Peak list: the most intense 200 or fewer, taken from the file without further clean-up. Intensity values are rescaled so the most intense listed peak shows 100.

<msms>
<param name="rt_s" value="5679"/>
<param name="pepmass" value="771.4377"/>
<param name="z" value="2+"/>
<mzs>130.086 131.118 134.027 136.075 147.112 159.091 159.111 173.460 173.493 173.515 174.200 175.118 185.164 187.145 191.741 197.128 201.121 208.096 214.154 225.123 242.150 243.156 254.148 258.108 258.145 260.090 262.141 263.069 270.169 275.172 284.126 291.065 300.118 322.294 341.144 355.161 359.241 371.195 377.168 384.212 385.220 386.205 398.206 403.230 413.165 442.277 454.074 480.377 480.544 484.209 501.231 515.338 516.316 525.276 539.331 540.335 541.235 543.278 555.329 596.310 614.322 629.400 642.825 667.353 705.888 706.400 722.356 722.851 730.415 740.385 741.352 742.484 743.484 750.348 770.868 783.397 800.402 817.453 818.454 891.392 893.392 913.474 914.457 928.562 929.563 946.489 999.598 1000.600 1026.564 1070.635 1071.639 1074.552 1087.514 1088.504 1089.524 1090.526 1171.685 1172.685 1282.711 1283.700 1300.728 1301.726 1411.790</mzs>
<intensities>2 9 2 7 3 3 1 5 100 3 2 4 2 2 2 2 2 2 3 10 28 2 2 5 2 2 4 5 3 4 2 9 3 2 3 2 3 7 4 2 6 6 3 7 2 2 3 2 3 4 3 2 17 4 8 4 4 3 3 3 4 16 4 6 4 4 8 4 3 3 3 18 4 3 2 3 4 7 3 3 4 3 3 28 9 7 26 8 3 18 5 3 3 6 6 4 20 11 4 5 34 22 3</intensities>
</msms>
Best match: LQETAAWLLLQQK
Certainty: high, 99%
Bond coverage: 11 of 12 | Residues whose order the peaks leave open: L1-Q2
Matched peaks: {"130.086": "y_1-NH3", "147.112": "y_1", "159.091": "Imm-W", "214.154": "a_2", "225.123": "b_2-NH3", "242.150": "b_2", "243.156": "b_2 iso1", "258.108": "internal QE", "258.145": "y_2-NH3", "275.172": "y_2", "371.195": "b_3", "385.220": "y_3-H2O", "386.205": "y_3-NH3", "403.230": "y_3", "516.316": "y_4", "543.278": "b_5", "596.310": "b_6-H2O", "614.322": "b_6", "629.400": "y_5", "705.888": "y_12-H2O²⁺", "742.484": "y_6", "743.484": "y_6 iso1", "800.402": "b_7", "913.474": "b_8", "928.562": "y_7", "929.563": "y_7 iso1", "999.598": "y_8", "1000.600": "y_8 iso1", "1026.564": "b_9", "1070.635": "y_9", "1071.639": "y_9 iso1", "1171.685": "y_10", "1172.685": "y_10 iso1", "1282.711": "y_11-H2O", "1283.700": "y_11-NH3", "1300.728": "y_11", "1301.726": "y_11 iso1"}

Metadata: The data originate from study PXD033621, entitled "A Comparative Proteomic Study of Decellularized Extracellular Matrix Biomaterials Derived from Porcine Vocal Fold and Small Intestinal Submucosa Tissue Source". Taxon: Sus scrofa. Sample details: material: vocal fold; treatment: decellularized. Cleaved with trypsin. Instrument used: Orbitrap Fusion.